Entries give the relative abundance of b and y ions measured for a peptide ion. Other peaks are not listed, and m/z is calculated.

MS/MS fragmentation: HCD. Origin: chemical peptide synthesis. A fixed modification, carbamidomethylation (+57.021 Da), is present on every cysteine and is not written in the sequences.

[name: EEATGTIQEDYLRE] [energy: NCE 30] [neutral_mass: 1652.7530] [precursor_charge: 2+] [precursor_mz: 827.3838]
Mass|Relative intensity|ion
148.060|2|y1
259.092|58|b2
304.162|31|y2
330.130|27|b3
417.246|19|y3
431.177|9|b4
476.722|3|y7 2+
488.199|4|b5
533.264|2|y8 2+
580.309|40|y4
589.246|6|b6
612.299|2|y10 2+
662.823|5|y11 2+
695.336|32|y5
698.341|2|y12 2+
702.330|3|b7
824.378|52|y6
830.389|1|b8
952.437|100|y7
1065.521|49|y8
1166.569|24|y9
1223.590|60|y10
1324.638|28|y11
1395.675|15|y12
$$$$

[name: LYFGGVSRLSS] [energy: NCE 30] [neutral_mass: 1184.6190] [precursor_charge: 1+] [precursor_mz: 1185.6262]
Mass|Relative intensity|ion
277.155|22|b2
462.267|18|y4
538.266|25|b5
549.299|17|y5
637.334|35|b6
705.389|18|y7
724.366|15|b7
762.410|16|y8
880.468|100|b8
909.479|19|y9
993.552|15|b9
1080.584|61|b10
$$$$

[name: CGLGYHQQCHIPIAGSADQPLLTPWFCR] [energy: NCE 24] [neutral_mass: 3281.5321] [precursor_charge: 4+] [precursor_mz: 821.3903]
Mass|Relative intensity|ion
175.119|3|y1
331.143|1|b3
335.150|2|y2
383.179|25|y5 2+
433.703|8|y6 2+
482.218|3|y3
564.929|1|b15 3+
593.940|2|b16 3+
595.313|28|y9 2+
621.251|7|b10 2+
655.961|23|b18 3+
659.342|1|y10 2+
668.297|4|y4
677.793|23|b11 2+
698.648|28|b19 3+
730.998|20|b20 3+
765.350|84|y5
768.693|6|b21 3+
782.861|8|b13 2+
806.388|4|b22 3+
818.380|11|b14 2+
840.070|11|b23 3+
846.890|5|b15 2+
866.398|54|y6
890.406|7|b16 2+
925.925|10|b17 2+
934.448|3|b25 3+
964.988|2|y17 2+
979.482|36|y7
983.438|25|b18 2+
1047.468|100|b19 2+
1092.566|8|y8
1095.994|3|b20 2+
1152.536|13|b21 2+
1189.619|24|y9
1209.078|5|b22 2+
1241.494|2|b10
1259.602|4|b23 2+
1354.578|8|b11
1564.715|1|b13
$$$$

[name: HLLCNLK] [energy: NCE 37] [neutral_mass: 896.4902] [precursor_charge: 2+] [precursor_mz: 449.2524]
Mass|Relative intensity|ion
147.113|63|y1
251.150|100|b2
260.197|20|y2
262.636|1|b4 2+
364.234|28|b3
374.240|18|y3
524.265|25|b4
534.270|27|y4
638.308|30|b5
647.354|26|y5
751.392|2|b6
760.439|18|y6
$$$$

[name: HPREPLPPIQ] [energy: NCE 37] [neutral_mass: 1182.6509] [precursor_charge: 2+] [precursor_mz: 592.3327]
Mass|Relative intensity|ion
147.076|61|y1
235.119|11|b2
260.160|6|y2
309.161|5|b5 2+
357.213|17|y3
365.703|32|b6 2+
391.220|4|b3
414.230|87|b7 2+
454.266|67|y4
462.756|25|b8 2+
519.298|5|b9 2+
520.263|11|b4
617.315|4|b5
730.399|100|b6
827.452|7|b7
924.505|2|b8
949.547|5|y8
1037.589|11|b9
1046.599|39|y9
$$$$

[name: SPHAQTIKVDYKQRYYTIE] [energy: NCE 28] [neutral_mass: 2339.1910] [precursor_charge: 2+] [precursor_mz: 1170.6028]
Mass|Relative intensity|ion
322.151|7|b3
393.188|4|b4
521.247|4|b5
622.294|5|b6
735.378|6|b7
863.473|4|b8
962.542|4|b9
972.479|4|y7
990.010|8|b16 2+
1010.031|11|y16 2+
1040.534|10|b17 2+
1077.569|7|b10
1078.560|100|y17 2+
1097.076|20|b18 2+
1100.573|4|y8
1127.087|6|y18 2+
1263.637|15|y9
1378.664|10|y10
1477.732|5|y11
1605.827|11|y12
1819.959|3|y14
$$$$

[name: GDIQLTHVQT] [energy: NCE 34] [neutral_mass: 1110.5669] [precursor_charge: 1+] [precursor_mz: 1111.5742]
Mass|Relative intensity|ion
173.056|3|b2
248.124|10|y2
286.140|51|b3
414.198|52|b4
484.251|83|y4
527.282|38|b5
585.299|30|y5
628.330|46|b6
698.383|11|y6
765.389|100|b7
826.442|4|y7
864.457|73|b8
939.526|6|y8
992.516|22|b9
$$$$